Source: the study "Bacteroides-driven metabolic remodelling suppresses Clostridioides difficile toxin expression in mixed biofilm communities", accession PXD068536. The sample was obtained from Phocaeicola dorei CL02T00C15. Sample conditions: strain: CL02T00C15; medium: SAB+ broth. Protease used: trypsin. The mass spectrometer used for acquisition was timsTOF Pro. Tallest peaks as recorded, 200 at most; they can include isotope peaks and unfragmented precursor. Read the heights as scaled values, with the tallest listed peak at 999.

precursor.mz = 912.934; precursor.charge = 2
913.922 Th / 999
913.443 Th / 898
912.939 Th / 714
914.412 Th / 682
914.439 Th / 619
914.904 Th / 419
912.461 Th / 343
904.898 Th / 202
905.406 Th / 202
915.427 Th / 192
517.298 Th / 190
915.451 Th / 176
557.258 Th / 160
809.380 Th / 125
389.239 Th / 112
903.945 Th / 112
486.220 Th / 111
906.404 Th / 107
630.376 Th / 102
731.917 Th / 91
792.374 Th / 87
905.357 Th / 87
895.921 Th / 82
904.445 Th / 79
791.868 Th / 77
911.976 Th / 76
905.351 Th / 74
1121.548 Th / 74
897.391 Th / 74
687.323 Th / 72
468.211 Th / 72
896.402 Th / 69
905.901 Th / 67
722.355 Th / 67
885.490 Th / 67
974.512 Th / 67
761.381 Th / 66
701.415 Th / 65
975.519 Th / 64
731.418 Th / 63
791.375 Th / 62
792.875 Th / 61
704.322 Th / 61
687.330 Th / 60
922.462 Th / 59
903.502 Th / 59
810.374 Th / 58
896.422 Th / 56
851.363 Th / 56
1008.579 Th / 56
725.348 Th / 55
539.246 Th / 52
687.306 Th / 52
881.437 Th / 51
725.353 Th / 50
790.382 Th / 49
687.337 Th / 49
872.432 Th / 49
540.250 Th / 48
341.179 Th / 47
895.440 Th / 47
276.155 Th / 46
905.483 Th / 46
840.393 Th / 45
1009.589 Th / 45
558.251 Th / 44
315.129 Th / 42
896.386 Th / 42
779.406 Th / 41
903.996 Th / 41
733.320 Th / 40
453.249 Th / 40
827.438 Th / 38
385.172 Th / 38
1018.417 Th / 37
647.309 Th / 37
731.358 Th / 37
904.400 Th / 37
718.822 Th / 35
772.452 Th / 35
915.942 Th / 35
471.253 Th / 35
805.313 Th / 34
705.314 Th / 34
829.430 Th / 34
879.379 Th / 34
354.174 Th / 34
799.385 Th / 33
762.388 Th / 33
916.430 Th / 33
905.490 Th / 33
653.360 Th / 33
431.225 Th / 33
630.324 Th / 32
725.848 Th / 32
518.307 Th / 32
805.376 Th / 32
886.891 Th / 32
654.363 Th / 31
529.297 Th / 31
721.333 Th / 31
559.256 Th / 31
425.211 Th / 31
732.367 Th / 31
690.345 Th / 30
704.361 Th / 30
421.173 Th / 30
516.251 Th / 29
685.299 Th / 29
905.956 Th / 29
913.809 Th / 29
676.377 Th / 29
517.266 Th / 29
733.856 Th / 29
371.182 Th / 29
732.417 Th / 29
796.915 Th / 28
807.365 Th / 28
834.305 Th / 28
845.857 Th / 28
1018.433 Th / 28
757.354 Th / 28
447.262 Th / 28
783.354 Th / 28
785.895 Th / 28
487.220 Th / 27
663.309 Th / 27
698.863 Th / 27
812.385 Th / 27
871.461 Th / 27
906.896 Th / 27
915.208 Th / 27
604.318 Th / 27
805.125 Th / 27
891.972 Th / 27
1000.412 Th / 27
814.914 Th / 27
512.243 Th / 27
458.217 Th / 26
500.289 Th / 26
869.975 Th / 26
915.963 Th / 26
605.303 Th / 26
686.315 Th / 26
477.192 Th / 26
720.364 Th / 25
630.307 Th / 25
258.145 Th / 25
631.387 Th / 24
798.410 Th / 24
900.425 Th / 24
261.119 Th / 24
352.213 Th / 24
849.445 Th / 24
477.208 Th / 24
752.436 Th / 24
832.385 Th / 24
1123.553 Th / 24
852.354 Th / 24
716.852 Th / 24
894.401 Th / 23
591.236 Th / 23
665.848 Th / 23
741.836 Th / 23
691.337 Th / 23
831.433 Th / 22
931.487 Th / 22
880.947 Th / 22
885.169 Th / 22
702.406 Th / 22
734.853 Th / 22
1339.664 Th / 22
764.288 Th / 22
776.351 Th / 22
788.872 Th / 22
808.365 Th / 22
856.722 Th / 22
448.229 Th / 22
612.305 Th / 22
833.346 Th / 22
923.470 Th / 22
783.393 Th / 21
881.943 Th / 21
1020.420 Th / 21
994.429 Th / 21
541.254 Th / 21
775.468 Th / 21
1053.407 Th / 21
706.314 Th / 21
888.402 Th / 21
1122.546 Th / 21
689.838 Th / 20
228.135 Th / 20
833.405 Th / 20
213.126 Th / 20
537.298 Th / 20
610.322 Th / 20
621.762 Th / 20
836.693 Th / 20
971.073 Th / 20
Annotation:
276.155  y(2) +EK
389.239  y(3) +I
517.298  y(4) +Q
630.376  y(5) +L
701.415  y(6) +A
772.452  y(7) +A
974.512  y(9) +SD
1121.548  y(10) +M(ox)
1339.664  y(12) +AF
791.868  y(14)++ +NE
486.220  b(4)
557.258  b(5) +A
704.322  b(6) +F
851.363  b(7) +M(ox)
1053.407  b(9) +SD
258.145  y(2)-H2O
783.354  y(14)-NH3++
468.211  b(4)-H2O
539.246  b(5)-H2O
686.315  b(6)-H2O
687.306  b(6)-NH3
833.346  b(7)-H2O
903.945  precursor-H2O++
912.939  precursor++
315.129  internal-NEA
487.220  b(4) 13C
792.374  y(14)++ 13C
792.875  y(14)++ 13C2
904.445  precursor-H2O++ 13C
913.443  precursor++ 13C
975.519  y(9) 13C
1122.546  y(10) 13C
1123.553  y(10) 13C2
Proposed sequence: ELNEAFM(ox)SDAALQIEK 99%
Calculated mass: 1823.8611 Da
Bond coverage: 11 of 15
Protein: Histone H1 (CE91St7_31590, A0A076J7J6)
Protein positions: 10-25
Protein's organism: Phocaeicola dorei
Neutral mass: 1823.853 Da
Order not fixed by the main ion series: E1-L2, N3-E4, S8-D9, E15-K16